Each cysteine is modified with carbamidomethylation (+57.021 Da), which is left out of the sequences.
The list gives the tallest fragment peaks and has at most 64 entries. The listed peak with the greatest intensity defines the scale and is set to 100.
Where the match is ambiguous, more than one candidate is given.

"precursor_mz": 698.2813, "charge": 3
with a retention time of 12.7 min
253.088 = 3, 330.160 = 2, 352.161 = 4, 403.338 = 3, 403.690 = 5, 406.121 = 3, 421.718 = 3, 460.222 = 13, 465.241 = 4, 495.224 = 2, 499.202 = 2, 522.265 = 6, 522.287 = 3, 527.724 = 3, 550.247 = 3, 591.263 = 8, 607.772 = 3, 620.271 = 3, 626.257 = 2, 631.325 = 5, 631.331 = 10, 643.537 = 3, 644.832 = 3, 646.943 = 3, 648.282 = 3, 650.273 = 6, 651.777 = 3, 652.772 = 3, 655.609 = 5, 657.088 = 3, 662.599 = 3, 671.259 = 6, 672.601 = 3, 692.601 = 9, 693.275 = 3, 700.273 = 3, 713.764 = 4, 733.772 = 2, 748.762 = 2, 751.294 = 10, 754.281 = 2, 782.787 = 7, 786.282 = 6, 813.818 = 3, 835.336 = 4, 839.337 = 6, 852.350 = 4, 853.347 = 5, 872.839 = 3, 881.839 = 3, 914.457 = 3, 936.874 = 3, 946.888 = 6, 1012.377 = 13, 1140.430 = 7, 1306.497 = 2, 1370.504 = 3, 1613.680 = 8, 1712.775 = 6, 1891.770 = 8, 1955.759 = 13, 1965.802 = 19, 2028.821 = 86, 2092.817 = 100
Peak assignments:
y4	460.222
y5	591.263
y6	751.294
y7	852.350
y8	1012.377
y9	1140.430
y12(2+)	786.282
y16	1955.759
b2	253.088
b3	352.161
b4	465.241
b5	522.265
b7(2+)	403.690
y11-64	1370.504
y12-64(2+)	754.281
y16-64	1891.770
precursor-17(3+)	692.601
precursor	2092.817
Leading candidate: HDVLGHM(+15.99)M(+15.99)QCTCMGNNR, probability 0.99
Modified residues: oxidation on M7 and oxidation on M8
Calculated monoisotopic mass: 2091.8165 Da
Precursor error: +2.6 ppm
Explained intensity: 45%
Cleavages seen: 12 of 16
From protein: Fibronectin (LOC100380696, A0ABM3D8R4)
Order not fixed by the main ion series: H6-M7, G14-R17

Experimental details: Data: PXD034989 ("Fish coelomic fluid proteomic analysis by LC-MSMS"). Cleavage enzyme: trypsin. Instrument for these spectra: timsTOF Pro.